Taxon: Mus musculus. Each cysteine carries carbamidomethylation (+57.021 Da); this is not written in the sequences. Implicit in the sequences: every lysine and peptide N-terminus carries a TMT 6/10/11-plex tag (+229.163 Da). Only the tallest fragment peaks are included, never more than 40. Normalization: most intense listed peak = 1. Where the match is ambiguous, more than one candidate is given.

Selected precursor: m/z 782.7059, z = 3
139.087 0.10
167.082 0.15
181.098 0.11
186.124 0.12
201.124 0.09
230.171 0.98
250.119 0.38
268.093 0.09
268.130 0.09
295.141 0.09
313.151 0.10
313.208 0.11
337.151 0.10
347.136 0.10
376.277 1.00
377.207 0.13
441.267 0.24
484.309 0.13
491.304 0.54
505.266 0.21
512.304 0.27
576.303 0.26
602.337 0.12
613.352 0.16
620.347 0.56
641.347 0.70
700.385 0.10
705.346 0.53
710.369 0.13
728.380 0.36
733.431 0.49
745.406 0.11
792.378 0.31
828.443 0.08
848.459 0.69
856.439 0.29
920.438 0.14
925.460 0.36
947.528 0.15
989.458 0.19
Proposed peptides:
1) M[+15.9949]QAESQS[+79.9663]PTNVDLEDK, probability 95%
Mods: oxidation on M1 and phosphorylation on S7
Chemical formula: C88[13C]8H159N22[15N]2O39PS
Theoretical neutral mass: 2345.0864 Da
Precursor neutral mass: 2345.096 Da
Stretches of unproven order: S7-N10
Assigned peaks: 376.277 -> y1+, 491.304 -> y2+, 620.347 -> y3+, 733.431 -> y4+, 848.459 -> y5+, 947.528 -> y6+, 377.207 -> b1+, 505.266 -> b2+, 576.303 -> b3+, 705.346 -> b4+, 792.378 -> b5+, 920.438 -> b6+, 602.337 -> y3-H2O+, 441.267 -> b2-CH4SO+, 512.304 -> b3-CH4SO+, 641.347 -> b4-CH4SO+, 728.380 -> b5-CH4SO+, 856.439 -> b6-CH4SO+, 989.458 -> b7-H3PO4+, 295.141 -> internal PTN-H2O, 313.151 -> internal PTN, 230.171 -> tag ion